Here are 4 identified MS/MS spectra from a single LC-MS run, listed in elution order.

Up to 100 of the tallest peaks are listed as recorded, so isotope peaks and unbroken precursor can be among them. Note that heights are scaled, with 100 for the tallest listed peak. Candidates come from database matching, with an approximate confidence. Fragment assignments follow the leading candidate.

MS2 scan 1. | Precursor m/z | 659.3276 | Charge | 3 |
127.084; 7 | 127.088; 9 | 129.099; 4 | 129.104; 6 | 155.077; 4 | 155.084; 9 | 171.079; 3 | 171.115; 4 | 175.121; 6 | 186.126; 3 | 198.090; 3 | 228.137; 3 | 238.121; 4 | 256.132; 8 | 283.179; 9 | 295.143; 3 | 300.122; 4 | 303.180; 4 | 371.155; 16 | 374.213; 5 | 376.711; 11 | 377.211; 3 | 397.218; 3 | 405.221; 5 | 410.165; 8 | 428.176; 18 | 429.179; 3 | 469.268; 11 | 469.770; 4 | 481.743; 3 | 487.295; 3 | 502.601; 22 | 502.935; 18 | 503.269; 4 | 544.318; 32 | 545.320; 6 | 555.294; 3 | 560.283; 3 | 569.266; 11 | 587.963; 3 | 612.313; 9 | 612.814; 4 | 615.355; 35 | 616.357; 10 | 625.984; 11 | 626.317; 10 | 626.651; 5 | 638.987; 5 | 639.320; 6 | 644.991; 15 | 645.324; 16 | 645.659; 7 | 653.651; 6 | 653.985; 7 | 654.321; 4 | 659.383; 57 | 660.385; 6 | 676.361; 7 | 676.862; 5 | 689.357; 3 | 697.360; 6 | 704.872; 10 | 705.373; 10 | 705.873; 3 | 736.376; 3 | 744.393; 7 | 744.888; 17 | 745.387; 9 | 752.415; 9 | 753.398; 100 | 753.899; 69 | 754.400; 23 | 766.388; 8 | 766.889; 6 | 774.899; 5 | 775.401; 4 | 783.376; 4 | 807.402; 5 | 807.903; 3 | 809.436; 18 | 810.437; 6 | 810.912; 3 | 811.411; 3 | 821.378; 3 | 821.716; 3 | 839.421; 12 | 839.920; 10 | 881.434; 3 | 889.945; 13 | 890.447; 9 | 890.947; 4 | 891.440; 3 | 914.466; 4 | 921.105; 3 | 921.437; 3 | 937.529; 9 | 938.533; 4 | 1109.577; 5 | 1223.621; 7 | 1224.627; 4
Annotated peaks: y_3 at 303.180, y_4 at 374.213, y_5 at 487.295, y_6 at 544.318, y_7 at 615.355, y_8 at 752.415, y_8 2+ at 376.711, y_9 at 809.436, y_9 2+ at 405.221, y_10 at 937.529, y_10 2+ at 469.268, y_12 at 1109.577, y_12 2+ at 555.294, y_13 at 1223.621, y_13 2+ at 612.313, y_14 2+ at 676.361, y_15 2+ at 704.872, y_16 2+ at 753.398, y_17 2+ at 810.912, y_18 2+ at 839.421, y_19 2+ at 889.945, y_20 3+ at 625.984, b_2 at 198.090, y_16-H2O 2+ at 744.393, y_16-NH3 2+ at 744.888, y_19-NH3 2+ at 881.434, precursor-NH3 3+ at 653.651, internal-PTGD at 371.155, internal-PGKN at 397.218, internal-PGKNGD at 569.266, y_8 2+ isotope at 377.211, y_10 2+ isotope at 469.770, y_6 isotope at 545.320, y_13 2+ isotope at 612.814, y_7 isotope at 616.357, y_20 3+ isotope at 626.317, y_20 3+ 2nd isotope at 626.651, precursor-NH3 3+ isotope at 653.985, precursor-NH3 3+ 2nd isotope at 654.321, y_14 2+ isotope at 676.862, y_15 2+ isotope at 705.373, y_15 2+ 2nd isotope at 705.873, y_16-NH3 2+ isotope at 745.387, y_16 2+ isotope at 753.899, y_16 2+ 2nd isotope at 754.400, y_9 isotope at 810.437, y_17 2+ isotope at 811.411, y_18 2+ isotope at 839.920, y_19 2+ isotope at 890.447, y_19 2+ 2nd isotope at 890.947, y_10 isotope at 938.533, y_13 isotope at 1224.627
Candidate: [Carbamyl]-GPTGDPGKNGDKGHAGLAGAR
Conf.: confident
Precursor mass error: -0.5 ppm
From protein: Collagen alpha-2(I) chain (COL1A2, P08123)
Neutral mass: 1974.961 Da
Order not shown by the fragments: G10-D11, G19-R21

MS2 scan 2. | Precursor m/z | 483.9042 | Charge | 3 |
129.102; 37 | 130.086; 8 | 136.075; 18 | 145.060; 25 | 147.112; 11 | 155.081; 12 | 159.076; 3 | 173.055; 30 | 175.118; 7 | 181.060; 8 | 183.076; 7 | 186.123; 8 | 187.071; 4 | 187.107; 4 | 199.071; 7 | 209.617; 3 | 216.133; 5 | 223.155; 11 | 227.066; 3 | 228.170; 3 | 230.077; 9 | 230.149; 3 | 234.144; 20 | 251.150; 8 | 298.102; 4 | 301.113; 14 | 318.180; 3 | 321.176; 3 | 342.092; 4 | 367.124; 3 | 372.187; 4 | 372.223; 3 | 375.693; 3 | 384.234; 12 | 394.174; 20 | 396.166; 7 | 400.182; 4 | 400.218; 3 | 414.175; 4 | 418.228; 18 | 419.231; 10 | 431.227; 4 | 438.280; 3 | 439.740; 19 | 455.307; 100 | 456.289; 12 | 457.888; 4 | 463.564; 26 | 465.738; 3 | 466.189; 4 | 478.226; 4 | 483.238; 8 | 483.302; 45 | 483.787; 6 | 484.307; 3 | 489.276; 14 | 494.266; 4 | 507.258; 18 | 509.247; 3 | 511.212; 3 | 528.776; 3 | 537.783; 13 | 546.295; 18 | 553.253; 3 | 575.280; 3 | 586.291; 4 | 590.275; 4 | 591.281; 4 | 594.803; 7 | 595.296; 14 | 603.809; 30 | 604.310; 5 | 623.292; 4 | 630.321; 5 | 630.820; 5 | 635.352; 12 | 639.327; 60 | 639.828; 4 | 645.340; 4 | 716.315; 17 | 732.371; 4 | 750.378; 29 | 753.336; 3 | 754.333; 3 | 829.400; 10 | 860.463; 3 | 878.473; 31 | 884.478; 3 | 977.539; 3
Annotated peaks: y_1 at 147.112, y_2 at 234.144, y_3 at 394.174, y_4 at 507.258, y_5 at 635.352, y_5 2+ at 318.180, y_6 at 750.378, y_6 2+ at 375.693, y_7 at 878.473, y_7 2+ at 439.740, y_8 at 977.539, y_8 2+ at 489.276, y_9 2+ at 546.295, y_10 2+ at 603.809, y_11 2+ at 639.327, b_1 at 173.055, y_1-H2O at 129.102, y_1-NH3 at 130.086, y_2-H2O at 216.133, y_6-H2O at 732.371, y_7-H2O at 860.463, y_7-NH3 2+ at 431.227, y_9-NH3 2+ at 537.783, y_10-H2O 2+ at 594.803, y_10-NH3 2+ at 595.296, y_11-H2O 2+ at 630.321, a_1 at 145.060, precursor-NH3 3+ at 478.226, internal-AD-CO at 159.076, internal-AD at 187.071, internal-VK at 228.170, internal-DN at 230.077, internal-ADN at 301.113, internal-KDK at 372.223, internal-ADNV at 400.182, y_10 2+ isotope at 604.310, y_11-H2O 2+ isotope at 630.820, y_11 2+ isotope at 639.828
Candidate: [Carbamyl]-EADNVKDKLC[Carbamidomethyl]SK
Conf.: confident
Precursor mass error: -1.5 ppm
From protein: Protein canopy homolog 2 (CNPY2, Q9Y2B0)
Neutral mass: 1448.691 Da
Order not shown by the fragments: none

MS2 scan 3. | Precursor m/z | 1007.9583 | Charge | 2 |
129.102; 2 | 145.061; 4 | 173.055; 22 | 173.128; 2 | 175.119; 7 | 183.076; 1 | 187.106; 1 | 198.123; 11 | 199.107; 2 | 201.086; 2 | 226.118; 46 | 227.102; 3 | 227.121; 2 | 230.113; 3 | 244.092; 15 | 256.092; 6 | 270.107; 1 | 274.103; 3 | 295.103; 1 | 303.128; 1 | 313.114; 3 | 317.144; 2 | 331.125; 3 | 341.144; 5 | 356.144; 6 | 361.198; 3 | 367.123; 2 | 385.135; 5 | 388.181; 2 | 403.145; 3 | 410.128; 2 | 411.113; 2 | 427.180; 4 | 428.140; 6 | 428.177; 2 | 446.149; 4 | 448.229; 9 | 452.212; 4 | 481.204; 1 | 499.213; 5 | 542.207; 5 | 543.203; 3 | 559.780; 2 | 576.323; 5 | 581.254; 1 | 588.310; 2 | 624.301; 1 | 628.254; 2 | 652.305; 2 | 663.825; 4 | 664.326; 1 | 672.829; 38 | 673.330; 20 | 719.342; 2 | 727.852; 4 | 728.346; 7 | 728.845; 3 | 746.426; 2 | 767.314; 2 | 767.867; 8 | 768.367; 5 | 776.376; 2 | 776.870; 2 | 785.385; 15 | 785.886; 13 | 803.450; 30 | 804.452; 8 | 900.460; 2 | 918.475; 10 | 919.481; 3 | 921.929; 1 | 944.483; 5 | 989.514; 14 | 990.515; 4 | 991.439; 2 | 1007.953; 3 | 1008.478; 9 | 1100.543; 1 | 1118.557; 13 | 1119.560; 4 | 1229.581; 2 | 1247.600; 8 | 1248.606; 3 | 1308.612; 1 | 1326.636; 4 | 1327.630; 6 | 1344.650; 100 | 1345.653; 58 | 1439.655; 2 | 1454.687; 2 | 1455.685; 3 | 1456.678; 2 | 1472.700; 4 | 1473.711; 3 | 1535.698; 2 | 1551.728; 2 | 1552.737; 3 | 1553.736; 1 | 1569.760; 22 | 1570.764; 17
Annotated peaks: y_1 at 175.119, y_2 at 361.198, y_3 at 448.229, y_4 at 576.323, y_6 at 746.426, y_7 at 803.450, y_8 at 918.475, y_9 at 989.514, y_10 at 1118.557, y_10 2+ at 559.780, y_11 at 1247.600, y_11 2+ at 624.301, y_12 at 1344.650, y_12 2+ at 672.829, y_13 at 1472.700, y_14 at 1569.760, y_14 2+ at 785.385, y_17 2+ at 921.929, b_1 at 173.055, b_2 at 244.092, b_3 at 331.125, b_4 at 446.149, b_5 at 543.203, y_8-H2O at 900.460, y_10-H2O at 1100.543, y_11-H2O at 1229.581, y_12-H2O at 1326.636, y_12-NH3 at 1327.630, y_12-H2O 2+ at 663.825, y_13-H2O at 1454.687, y_13-NH3 at 1455.685, y_13-H2O 2+ at 727.852, y_13-NH3 2+ at 728.346, y_14-NH3 at 1552.737, y_14-H2O 2+ at 776.376, y_14-NH3 2+ at 776.870, b_3-H2O at 313.114, b_4-H2O at 428.140, a_1 at 145.061, a_3 at 303.128, precursor 2+ at 1007.953, internal-EA-H2O at 183.076, internal-PQ-CO at 198.123, internal-PE-CO at 199.107, internal-EA at 201.086, internal-PQ at 226.118, internal-PE at 227.102, internal-ASD-H2O at 256.092, internal-ASD at 274.103, internal-DPQ at 341.144, internal-PEE at 356.144, internal-PEEA at 427.180, internal-SDPQ at 428.177, internal-PQPE at 452.212, internal-PEEAD at 542.207, internal-PQPEE at 581.254, internal-PQ isotope at 227.121, y_12-H2O 2+ isotope at 664.326, y_12 2+ isotope at 673.330, y_13-NH3 2+ isotope at 728.845, y_14 2+ isotope at 785.886, y_7 isotope at 804.452, y_8 isotope at 919.481, y_9 isotope at 990.515, y_10 isotope at 1119.560, y_11 isotope at 1248.606, y_12 isotope at 1345.653, y_13-NH3 isotope at 1456.678, y_13 isotope at 1473.711, y_14-NH3 isotope at 1553.736, y_14 isotope at 1570.764
Candidate: [Carbamyl]-EASDPQPEEADGGLKSWR
Conf.: confident
Precursor mass error: -0.4 ppm
From protein: F-actin-capping protein subunit alpha-1 (CAPZA1, P52907)
Neutral mass: 2013.902 Da
Order not shown by the fragments: G13-L14

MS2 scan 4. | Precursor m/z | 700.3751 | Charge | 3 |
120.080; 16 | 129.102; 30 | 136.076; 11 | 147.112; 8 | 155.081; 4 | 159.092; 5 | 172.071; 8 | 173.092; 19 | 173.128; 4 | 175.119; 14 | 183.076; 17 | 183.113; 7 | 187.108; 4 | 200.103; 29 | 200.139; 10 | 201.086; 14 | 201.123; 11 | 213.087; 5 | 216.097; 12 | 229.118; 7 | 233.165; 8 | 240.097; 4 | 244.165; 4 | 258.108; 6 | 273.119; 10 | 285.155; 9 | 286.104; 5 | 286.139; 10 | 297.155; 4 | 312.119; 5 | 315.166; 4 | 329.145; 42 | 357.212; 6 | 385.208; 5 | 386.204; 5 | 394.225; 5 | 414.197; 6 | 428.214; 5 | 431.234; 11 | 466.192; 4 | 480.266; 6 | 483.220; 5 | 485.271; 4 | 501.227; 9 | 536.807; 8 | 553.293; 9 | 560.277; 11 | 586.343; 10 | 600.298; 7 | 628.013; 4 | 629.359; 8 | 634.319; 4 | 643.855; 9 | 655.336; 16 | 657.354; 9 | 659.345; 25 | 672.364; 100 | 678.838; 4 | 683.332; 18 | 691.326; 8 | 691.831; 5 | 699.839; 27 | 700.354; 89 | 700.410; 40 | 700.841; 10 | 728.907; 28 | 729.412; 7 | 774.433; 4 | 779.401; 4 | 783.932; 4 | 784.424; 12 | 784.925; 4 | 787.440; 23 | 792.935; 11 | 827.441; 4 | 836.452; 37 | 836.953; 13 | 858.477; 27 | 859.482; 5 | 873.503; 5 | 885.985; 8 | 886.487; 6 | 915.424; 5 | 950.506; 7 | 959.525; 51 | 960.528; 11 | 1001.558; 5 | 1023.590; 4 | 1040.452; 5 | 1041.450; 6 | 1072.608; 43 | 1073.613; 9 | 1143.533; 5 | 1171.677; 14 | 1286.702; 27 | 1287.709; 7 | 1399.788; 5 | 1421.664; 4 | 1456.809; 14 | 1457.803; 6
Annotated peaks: y_1 at 175.119, y_4 at 431.234, y_5 at 560.277, y_6 at 659.345, y_7 at 787.440, y_7 2+ at 394.225, y_8 at 858.477, y_9 at 959.525, y_9 2+ at 480.266, y_10 at 1072.608, y_10 2+ at 536.807, y_11 at 1171.677, y_11 2+ at 586.343, y_12 at 1286.702, y_12 2+ at 643.855, y_13 at 1399.788, y_14 at 1456.809, y_14 2+ at 728.907, y_15 2+ at 792.935, y_16 2+ at 836.452, y_17 2+ at 885.985, y_18 2+ at 950.506, b_2 at 200.103, b_3 at 329.145, b_4 at 428.214, y_15-H2O 2+ at 783.932, y_15-NH3 2+ at 784.424, y_16-H2O 2+ at 827.441, b_2-NH3 at 183.076, b_3-NH3 at 312.119, internal-TA-H2O at 155.081, internal-TA at 173.092, internal-VS at 187.108, internal-AK at 200.139, internal-Q[Deamidated]V-CO at 201.123, internal-SQ at 216.097, internal-Q[Deamidated]V at 229.118, internal-QQ[Deamidated] at 258.108, internal-SQG at 273.119, internal-GLD at 286.139, internal-VSQ-H2O at 297.155, internal-VSQ at 315.166, internal-KVE at 357.212, internal-GLDV at 385.208, internal-SQGL at 386.204, internal-QGLD at 414.197, y_14 2+ isotope at 729.412, y_15-NH3 2+ isotope at 784.925, y_16 2+ isotope at 836.953, y_8 isotope at 859.482, y_17 2+ isotope at 886.487, y_9 isotope at 960.528, y_10 isotope at 1073.613, y_12 isotope at 1287.709, y_14 isotope at 1457.803
Candidate: AQQ[Deamidated]VSQGLDVLTAKVENAAR
Conf.: confident
Precursor mass error: +0.8 ppm
From protein: Vinculin (VCL, P18206)
Neutral mass: 2098.103 Da
Order not shown by the fragments: A1-Q2, N17-A19

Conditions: Sample species: Homo sapiens. Sample conditions: clinical group: histologically normal; time: fetal; material: testis; extract: basic reversed-phase peptide fractionation; method: basic reversed-phase fractionation, LTQ Orbitrap Elite; fraction: 08. Cleavage enzyme: trypsin. Note that fragmentation was by HCD.